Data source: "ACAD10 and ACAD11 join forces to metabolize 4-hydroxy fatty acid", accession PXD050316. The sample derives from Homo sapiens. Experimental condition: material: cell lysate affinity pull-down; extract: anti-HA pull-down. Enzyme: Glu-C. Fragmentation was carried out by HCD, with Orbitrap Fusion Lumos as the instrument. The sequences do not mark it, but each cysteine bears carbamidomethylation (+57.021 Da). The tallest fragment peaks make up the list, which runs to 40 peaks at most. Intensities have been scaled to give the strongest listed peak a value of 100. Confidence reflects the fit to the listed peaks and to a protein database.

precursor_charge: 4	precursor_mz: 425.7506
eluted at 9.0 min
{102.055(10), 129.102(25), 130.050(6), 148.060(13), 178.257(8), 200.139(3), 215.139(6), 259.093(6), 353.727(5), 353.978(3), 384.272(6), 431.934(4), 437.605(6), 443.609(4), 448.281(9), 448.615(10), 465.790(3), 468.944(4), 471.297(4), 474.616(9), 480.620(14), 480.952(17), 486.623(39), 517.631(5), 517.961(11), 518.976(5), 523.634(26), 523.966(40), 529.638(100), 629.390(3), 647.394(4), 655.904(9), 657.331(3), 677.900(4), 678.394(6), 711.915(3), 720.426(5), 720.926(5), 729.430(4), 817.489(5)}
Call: IEDRQKLKRKKEE
Est. probability: 99%
Mods: none
Molecular formula: C72H130N24O23
Calculated mass: 1698.9741 Da
Precursor mass error: -0.5 ppm
Cleavages seen: 6 of 12
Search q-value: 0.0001
Protein match: Something about silencing protein 10 (UTP3, Q9NQZ2)
Measured neutral mass: 1698.973 Da
Residues the ladder does not order: R4-K6, K8-E12
Annotated peaks:
- E immonium, 102.055
- y1-H2O, 130.050
- y1, 148.060
- a2, 215.139
- y2-H2O, 259.093
- y10^3, 448.281
- y10^3+i, 448.615
- y7^2, 465.790
- y11^3, 486.623
- y12^3, 529.638
- y11-H2O^2, 720.426
- y11-H2O^2+i, 720.926
- y11^2, 729.430
- y6, 817.489